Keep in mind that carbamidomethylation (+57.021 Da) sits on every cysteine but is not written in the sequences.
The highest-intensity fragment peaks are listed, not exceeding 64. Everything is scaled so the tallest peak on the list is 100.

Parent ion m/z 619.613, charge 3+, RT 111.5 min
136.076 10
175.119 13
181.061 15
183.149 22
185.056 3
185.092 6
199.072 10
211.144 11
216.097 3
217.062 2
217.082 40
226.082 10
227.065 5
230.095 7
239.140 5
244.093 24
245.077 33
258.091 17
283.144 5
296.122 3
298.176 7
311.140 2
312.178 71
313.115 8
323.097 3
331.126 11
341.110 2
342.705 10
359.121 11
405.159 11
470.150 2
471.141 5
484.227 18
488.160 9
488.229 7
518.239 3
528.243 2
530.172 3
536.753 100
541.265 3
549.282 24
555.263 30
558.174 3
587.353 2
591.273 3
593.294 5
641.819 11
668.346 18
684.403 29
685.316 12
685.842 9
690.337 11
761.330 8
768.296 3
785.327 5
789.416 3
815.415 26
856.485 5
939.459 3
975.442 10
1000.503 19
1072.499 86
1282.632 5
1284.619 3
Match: DENESPIPCFLAGDHR (99%)
Modified residues: only the fixed ones; Calculated mass: 1855.8159 Da; Share of listed intensity explained: 75%; Taxon: Homo sapiens; Precursor neutral mass: 1855.817 Da
Peaks accounted for:
ion	m/z
y1	175.119
internal-PI-CO	183.149
internal-SP	185.092
internal-PI	211.144
internal-EN-CO	216.097
a2	217.082
internal-EN-H2O	226.082
b2-H2O	227.065
internal-PC-CO	230.095
internal-EN	244.093
b2	245.077
internal-PC	258.091
internal-SPI	298.176
y2	312.178
a3	331.126
b3-H2O	341.110
b3	359.121
internal-PCF	405.159
b4-H2O	470.150
b4-NH3	471.141
y4	484.227
b4	488.160
y8++	488.229
internal-IPCF	518.239
y9-NH3++	528.243
y9++	536.753
y5	555.263
y10++	593.294
y11++	641.819
y6	668.346
b7-NH3	768.296
b7	785.327
y7	815.415
y8	975.442
y9	1072.499
y11	1282.632

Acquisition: The sample analysed here came from Homo sapiens. Sample details: strain: OVCAR433; material: exosomes from cell culture; health: epithelial ovarian cancer; method: Q Exactive LC-MS/MS. Digested with trypsin. Peptides were fragmented with HCD.